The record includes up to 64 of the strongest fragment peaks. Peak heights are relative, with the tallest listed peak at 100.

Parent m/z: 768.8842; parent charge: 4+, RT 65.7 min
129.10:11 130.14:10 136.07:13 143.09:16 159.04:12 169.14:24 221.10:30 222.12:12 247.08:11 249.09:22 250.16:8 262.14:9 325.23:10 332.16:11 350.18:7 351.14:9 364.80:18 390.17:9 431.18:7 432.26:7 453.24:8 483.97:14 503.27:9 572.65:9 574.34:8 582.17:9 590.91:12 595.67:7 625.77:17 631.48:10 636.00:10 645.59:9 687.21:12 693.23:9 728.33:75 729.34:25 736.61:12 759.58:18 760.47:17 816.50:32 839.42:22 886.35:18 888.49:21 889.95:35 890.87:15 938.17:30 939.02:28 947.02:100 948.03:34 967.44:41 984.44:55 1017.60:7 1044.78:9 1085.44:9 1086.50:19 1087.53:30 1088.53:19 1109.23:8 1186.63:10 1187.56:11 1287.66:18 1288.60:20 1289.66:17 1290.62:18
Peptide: QIIRDMEKLDEMEFNPVQQPQLNEK (highly likely)
Mods: none | Error: +0.7 ppm | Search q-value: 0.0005 | Protein: WW domain-binding protein 11 (Wbp11, Q923D5) | Protein's organism: Mus musculus | Stretches of unproven order: Q1-E7, K8-F14, P16-V17, N23-K25
Peaks accounted for: y3 390.17, y4 503.27, y5 631.48, y6 728.33, y6^2+ 364.80, y8 984.44, y10^2+ 590.91, b7 886.35, b14^2+ 889.95, b15^2+ 947.02, b18^2+ 1109.23, y1-H2O 129.10, y7-NH3 839.42, y8-NH3 967.44, b13^2+ or y20^3+ 816.50, y6 M+1 729.34

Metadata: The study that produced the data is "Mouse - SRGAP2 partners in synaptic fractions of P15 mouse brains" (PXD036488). Species of origin: Mus musculus. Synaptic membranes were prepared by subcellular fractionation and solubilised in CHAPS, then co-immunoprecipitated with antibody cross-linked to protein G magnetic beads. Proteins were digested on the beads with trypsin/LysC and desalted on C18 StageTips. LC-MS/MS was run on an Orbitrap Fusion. Sample conditions: strain: Swiss; material: brain synaptic membrane fraction; time: postnatal day 15; extract: co-immunoprecipitation, on-bead tryptic digest. The protease here was trypsin. Data were collected with HCD fragmentation on Orbitrap Fusion. The fragment scans are low resolution (about ±0.5 m/z).